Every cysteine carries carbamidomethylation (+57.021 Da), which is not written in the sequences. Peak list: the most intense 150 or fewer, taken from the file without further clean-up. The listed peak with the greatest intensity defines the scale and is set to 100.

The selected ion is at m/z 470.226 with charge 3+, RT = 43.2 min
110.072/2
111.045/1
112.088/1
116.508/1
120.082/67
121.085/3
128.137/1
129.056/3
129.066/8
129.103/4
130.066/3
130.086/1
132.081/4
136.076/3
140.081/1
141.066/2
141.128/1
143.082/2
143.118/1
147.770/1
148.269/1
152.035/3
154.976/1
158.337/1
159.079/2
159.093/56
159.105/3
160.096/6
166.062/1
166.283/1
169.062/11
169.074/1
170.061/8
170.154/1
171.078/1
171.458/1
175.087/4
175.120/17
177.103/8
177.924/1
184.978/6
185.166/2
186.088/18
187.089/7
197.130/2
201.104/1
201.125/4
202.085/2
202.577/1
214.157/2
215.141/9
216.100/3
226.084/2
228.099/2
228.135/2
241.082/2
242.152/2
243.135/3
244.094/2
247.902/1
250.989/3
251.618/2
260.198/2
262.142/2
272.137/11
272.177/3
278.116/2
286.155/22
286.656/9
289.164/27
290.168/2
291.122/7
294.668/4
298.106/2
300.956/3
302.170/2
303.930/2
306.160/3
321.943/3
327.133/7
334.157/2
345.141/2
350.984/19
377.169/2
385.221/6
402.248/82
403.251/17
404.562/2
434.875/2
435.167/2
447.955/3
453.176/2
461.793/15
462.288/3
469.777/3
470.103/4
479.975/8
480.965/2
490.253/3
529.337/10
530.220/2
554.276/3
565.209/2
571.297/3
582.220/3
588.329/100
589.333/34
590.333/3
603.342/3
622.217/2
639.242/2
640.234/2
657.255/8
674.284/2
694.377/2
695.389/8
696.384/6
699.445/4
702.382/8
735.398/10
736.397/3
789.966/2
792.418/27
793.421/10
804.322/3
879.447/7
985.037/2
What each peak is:
y1	175.120
y2	289.164
y3	402.248
y4	588.329
y4++	294.668
y5	735.398
y6	792.418
y7	879.447
b2	186.088
b5	530.220
b7	674.284
y2-NH3	272.137
y3-NH3	385.221
y4-NH3	571.297
y4-NH3++	286.155
b2-NH3	169.062
b3-NH3	298.106
b7-NH3	657.255
b8-NH3	804.322
internal NT	216.100
internal EN-H2O	226.084
internal LN	228.135
internal EN	244.094
internal FW-CO	306.160
internal ENT-H2O	327.133
internal FW	334.157
internal ENT	345.141
immonium R-NH3	112.088
immonium F	120.082
immonium W	159.093
immonium F isotope	121.085
immonium W isotope	160.096
y4-NH3++ isotope	286.656
y2 isotope	290.168
y3 isotope	403.251
y4 isotope	589.333
y4 2nd isotope	590.333
y5 isotope	736.397
y6 isotope	793.421
Assignment: GQENTSGFWLNR (firm, 99%)
Chemical formula: C61H89N19O20 | Monoisotopic mass: 1407.6531 Da | Bond coverage: 8 of 11 | Protein match: Mitogen-activated protein kinase kinase kinase 4 (MAP3K4, Q9Y6R4) | Location: 248-259 | Species: Homo sapiens | Precursor neutral mass: 1407.656 Da | Order not shown by the fragments: G1-Q2, E3-T5

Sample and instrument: The sample was obtained from Homo sapiens. Protein cleavage by trypsin. The fragmentation method was HCD.